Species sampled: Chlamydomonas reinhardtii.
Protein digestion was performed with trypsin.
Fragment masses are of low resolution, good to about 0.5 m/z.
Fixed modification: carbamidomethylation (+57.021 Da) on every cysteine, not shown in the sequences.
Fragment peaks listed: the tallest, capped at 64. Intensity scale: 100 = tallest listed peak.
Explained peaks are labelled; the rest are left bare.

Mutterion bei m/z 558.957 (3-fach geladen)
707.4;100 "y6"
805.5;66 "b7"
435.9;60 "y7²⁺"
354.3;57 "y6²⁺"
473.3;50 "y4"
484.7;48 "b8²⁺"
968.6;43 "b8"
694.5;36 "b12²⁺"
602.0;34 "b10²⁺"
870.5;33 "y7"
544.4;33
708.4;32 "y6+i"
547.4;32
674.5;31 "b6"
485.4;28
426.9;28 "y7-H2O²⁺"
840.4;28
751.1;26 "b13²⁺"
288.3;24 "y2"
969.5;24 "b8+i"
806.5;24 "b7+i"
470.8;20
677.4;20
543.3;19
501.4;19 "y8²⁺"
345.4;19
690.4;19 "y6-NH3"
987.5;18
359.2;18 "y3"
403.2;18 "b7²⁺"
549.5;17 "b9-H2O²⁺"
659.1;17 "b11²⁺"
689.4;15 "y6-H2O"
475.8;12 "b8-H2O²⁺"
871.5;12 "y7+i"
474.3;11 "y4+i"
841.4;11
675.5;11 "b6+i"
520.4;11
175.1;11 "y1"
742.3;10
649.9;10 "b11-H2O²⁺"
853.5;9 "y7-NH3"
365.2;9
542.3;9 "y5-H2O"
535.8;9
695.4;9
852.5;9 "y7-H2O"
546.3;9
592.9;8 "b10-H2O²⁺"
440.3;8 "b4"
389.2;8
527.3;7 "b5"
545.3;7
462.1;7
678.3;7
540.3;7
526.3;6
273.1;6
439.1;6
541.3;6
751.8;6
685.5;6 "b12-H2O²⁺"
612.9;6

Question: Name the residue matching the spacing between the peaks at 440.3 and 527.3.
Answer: The peaks are 87.0 apart, matching serine (S) with residue mass 87.0.

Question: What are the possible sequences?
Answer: KPLTSFMYFSNAIR, 0.99

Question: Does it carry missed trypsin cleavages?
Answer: No, none.

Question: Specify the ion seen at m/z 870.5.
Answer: m/z 870.5, ion y7, the last 7 residues (YFSNAIR), charge 1+.

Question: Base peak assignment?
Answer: m/z 707.4, ion y6, the last 6 residues (FSNAIR), charge 1+.